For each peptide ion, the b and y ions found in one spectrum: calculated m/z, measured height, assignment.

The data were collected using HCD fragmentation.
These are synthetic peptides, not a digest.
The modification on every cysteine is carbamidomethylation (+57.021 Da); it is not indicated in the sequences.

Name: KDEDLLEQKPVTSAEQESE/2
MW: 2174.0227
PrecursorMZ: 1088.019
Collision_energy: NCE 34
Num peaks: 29
148.060 31 y1
235.092 52 y2
244.129 39 b2
364.135 13 y3
373.172 37 b3
488.199 87 b4
492.194 28 y4
601.283 74 b5
621.236 7 y5
692.273 6 y6
714.367 100 b6
742.386 6 b13(2+)
777.904 6 b14(2+)
779.305 5 y7
843.409 87 b7
844.423 23 y15(2+)
880.353 12 y8
906.455 16 b16(2+)
970.976 20 b17(2+)
971.468 83 b8
1014.492 7 b18(2+)
1076.474 41 y10
1099.563 68 b9
1196.616 4 b10
1204.569 19 y11
1295.684 17 b11
1332.628 4 y12
1396.732 4 b12
1461.670 3 y13

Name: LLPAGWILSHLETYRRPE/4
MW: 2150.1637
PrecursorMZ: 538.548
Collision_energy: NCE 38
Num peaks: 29
148.060 3 y1
227.175 25 b2
245.113 11 y2
400.876 14 y9(3+)
401.214 12 y3
411.217 9 y6(2+)
429.886 5 y10(3+)
467.581 2 y11(3+)
475.738 5 y7(2+)
505.276 5 y12(3+)
532.280 23 y8(2+)
557.315 2 y4
567.302 3 y13(3+)
586.309 5 y14(3+)
600.810 45 y9(2+)
609.988 4 y15(3+)
638.366 3 b6
642.339 6 y16(3+)
644.326 100 y10(2+)
700.868 96 y11(2+)
720.379 1 y5
757.410 69 y12(2+)
821.426 4 y6
850.449 17 y13(2+)
878.960 66 y14(2+)
914.479 55 y15(2+)
950.469 2 y7
1063.553 2 y8
1287.644 2 y10

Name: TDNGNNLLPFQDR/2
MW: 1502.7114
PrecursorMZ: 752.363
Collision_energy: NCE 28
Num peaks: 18
175.119 3 y1
217.082 2 b2
290.146 3 y2
331.125 1 b3
388.146 1 b4
418.204 2 y3
502.189 2 b5
565.273 2 y4
616.232 2 b6
644.326 2 y11(2+)
662.326 100 y5
729.316 5 b7
775.410 27 y6
842.400 4 b8
888.494 8 y7
1002.537 6 y8
1116.580 2 y9
1173.601 3 y10